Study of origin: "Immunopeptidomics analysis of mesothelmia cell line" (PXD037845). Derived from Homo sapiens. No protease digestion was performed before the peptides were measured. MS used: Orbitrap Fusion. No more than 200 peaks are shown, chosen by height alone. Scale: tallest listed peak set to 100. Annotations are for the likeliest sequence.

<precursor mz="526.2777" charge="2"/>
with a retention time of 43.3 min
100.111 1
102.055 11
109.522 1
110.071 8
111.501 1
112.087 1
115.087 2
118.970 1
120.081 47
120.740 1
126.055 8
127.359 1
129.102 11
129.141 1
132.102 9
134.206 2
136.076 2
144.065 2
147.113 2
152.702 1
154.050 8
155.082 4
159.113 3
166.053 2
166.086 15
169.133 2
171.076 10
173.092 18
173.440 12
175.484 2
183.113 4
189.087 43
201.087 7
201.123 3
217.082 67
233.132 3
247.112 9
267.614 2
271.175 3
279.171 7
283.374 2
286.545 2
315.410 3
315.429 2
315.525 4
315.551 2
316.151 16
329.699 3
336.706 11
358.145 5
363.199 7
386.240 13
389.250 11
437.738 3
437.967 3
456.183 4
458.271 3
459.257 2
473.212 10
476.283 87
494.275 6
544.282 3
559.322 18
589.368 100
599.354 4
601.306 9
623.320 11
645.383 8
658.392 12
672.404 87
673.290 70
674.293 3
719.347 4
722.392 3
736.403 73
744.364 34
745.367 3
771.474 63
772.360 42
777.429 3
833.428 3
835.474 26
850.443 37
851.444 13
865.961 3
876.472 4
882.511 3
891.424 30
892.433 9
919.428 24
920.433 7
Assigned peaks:
589.368 y5
672.404 y6-CH4SO
476.283 y4
736.403 y6
217.082 b2
771.474 y7-CH4SO
189.087 a2
835.474 y7
316.151 b3
389.250 y3
102.055 imm(E)
132.102 y1
494.275 parent-CH4SO++
271.175 y2-NH3
458.271 y4-H2O
459.257 y4-NH3
112.087 imm(R-NH3)
Peptide: SEVM(+15.99)LSTRI
Confidence: 0.99
PTMs: oxidation on M4 | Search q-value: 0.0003 | Species: Homo sapiens | Neutral mass: 1050.541 Da | Order taken from the database: S1-E2, T7-R8
Further peaks fit a co-eluting peptide: AENSRDVFI (2+, m/z 525.77): b2 201.087, y2 279.171, b6 673.290, b7 772.360, y7 850.443, b8 919.428